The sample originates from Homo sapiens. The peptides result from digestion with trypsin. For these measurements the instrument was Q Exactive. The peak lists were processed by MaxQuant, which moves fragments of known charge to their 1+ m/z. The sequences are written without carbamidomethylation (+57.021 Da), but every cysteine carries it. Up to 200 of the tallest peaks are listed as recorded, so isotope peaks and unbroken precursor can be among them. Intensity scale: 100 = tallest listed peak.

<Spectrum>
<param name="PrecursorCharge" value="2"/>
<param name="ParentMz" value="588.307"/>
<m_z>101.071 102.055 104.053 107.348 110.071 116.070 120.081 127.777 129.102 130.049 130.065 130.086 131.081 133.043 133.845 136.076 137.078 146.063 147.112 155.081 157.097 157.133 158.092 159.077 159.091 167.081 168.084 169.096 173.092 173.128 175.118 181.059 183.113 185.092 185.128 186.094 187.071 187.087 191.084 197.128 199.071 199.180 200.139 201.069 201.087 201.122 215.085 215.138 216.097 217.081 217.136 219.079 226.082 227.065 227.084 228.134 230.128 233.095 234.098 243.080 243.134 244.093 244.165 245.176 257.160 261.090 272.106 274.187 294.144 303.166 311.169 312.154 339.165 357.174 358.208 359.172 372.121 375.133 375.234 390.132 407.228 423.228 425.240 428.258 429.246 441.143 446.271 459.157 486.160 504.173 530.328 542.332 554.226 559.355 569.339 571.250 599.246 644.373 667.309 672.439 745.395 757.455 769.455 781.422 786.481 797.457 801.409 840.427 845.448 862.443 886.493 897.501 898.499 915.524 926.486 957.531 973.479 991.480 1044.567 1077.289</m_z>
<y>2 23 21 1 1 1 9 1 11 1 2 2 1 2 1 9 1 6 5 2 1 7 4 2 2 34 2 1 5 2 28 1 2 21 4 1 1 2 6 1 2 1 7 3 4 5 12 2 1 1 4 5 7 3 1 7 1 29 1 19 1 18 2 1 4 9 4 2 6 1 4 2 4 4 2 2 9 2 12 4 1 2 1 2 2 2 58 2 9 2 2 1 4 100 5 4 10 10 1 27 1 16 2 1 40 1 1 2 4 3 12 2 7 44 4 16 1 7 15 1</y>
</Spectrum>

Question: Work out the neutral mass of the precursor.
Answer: In daltons, 1174.599, from (m/z − 1.00728) × 2.

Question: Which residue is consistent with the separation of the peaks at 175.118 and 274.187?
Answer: The difference is 99.069, which corresponds to valine (V), residue mass 99.068.

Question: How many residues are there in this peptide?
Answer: The peptide is 10 residues long.

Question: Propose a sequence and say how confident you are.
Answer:
- EMENIIATVR	firm, 99%

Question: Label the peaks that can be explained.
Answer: 175.12: y1 +R, 274.19: y2 +V, 375.23: y3 +T, 446.27: y4 +A, 559.36: y5 +I, 672.44: y6 +I, 786.48: y7 +N, 915.52: y8 +E, 261.09: b2 +EM, 390.13: b3 +E, 504.17: b4 +N, 158.09: y1-NH3, 257.16: y2-NH3, 358.21: y3-NH3, 428.26: y4-H2O, 429.25: y4-NH3, 542.33: y5-NH3, 769.46: y7-NH3, 898.50: y8-NH3, 243.08: b2-H2O, 372.12: b3-H2O, 486.16: b4-H2O, 599.25: b5-H2O, 102.06: a1, 233.10: a2, 155.08: int AT-H2O, 157.13: int IA-CO, 173.09: int AT, 173.13: int TV-CO, 183.11: int TV-H2O, 185.13: int IA, 200.14: int NI-CO, 201.12: int TV, 216.10: int EN-CO, 226.08: int EN-H2O, 228.13: int NI, 244.09: int EN, 339.17: int ENI-H2O, 357.17: int ENI, 375.13: int MEN, 104.05: imm. M, 227.08: int EN-H2O M+1, 234.10: a2 M+1

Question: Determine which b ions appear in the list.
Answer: b2, b3 and b4.